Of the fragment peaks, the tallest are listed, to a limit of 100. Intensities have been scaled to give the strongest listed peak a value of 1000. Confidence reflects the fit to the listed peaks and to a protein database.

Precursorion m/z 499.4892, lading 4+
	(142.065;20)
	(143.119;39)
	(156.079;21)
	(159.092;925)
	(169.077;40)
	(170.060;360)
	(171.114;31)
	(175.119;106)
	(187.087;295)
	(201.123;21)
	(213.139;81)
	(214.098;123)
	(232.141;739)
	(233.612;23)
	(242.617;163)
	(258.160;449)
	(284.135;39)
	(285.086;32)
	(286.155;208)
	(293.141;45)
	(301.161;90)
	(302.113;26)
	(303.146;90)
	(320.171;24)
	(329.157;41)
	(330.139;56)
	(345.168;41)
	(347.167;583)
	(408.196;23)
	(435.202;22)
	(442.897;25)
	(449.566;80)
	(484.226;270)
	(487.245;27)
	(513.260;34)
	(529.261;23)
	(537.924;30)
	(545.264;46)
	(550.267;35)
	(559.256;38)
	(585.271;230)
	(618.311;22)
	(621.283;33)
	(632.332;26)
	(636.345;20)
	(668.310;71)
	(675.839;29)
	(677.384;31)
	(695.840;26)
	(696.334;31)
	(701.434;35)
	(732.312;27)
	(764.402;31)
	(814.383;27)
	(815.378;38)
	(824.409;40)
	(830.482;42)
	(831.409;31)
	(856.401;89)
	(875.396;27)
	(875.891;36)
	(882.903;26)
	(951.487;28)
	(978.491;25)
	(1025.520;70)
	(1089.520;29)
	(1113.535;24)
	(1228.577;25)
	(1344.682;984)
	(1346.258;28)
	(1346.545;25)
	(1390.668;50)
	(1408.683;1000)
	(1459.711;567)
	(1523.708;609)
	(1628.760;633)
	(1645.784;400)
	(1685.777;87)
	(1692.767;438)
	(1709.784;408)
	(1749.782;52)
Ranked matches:
* VWWDYRPLFM[Oxidation]THN[Deamidated]GR - 98%
Theoretical neutral mass: 1993.9257 Da; Precursor mass error: +1.0 ppm; Explained intensity: 75%; Backbone bonds with an ion: 10 of 14; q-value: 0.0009; Protein's organism: Sordaria macrospora
Identified fragments:
| m/z | ion |
|---|---|
| 175.119 | y(1) |
| 232.141 | y(2) |
| 347.167 | y(3) |
| 484.226 | y(4) |
| 242.617 | y(4)^2+ |
| 585.271 | y(5) |
| 293.141 | y(5)^2+ |
| 732.312 | y(6) |
| 1089.520 | y(9) |
| 545.264 | y(9)^2+ |
| 1408.683 | y(11) |
| 1523.708 | y(12) |
| 1709.784 | y(13) |
| 286.155 | b(2) |
| 550.267 | b(12)^3+ |
| 329.157 | y(3)-18 |
| 330.139 | y(3)-17 |
| 284.135 | y(5)-18^2+ |
| 668.310 | y(6)-64 |
| 815.378 | y(7)-64 |
| 1025.520 | y(9)-64 |
| 513.260 | y(9)-64^2+ |
| 1344.682 | y(11)-64 |
| 1390.668 | y(11)-18 |
| 695.840 | y(11)-18^2+ |
| 696.334 | y(11)-17^2+ |
| 1459.711 | y(12)-64 |
| 1645.784 | y(13)-64 |
| 1692.767 | y(13)-17 |
| 258.160 | a(2) |
| 302.113 | int(WD) |
| 320.171 | int(YR) |
| 408.196 | int(LFM[Oxidation]) |
| 435.202 | int(DYR) |
| 621.283 | int(WDYR) |
| 159.092 | Imm-W |

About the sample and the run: The biological source of the sample is Sordaria macrospora. The sample: material: mycelium; medium: biomalt maize medium (BMM), liquid; time: 3 days growth; extract: anti-TagRFP-T pulldown, in-gel tryptic digest. Protease for the digest: trypsin. The instrument in this experiment was Q Exactive HF. Peaks come from MaxQuant's processed lists, in which most multiply charged fragments are given as 1+.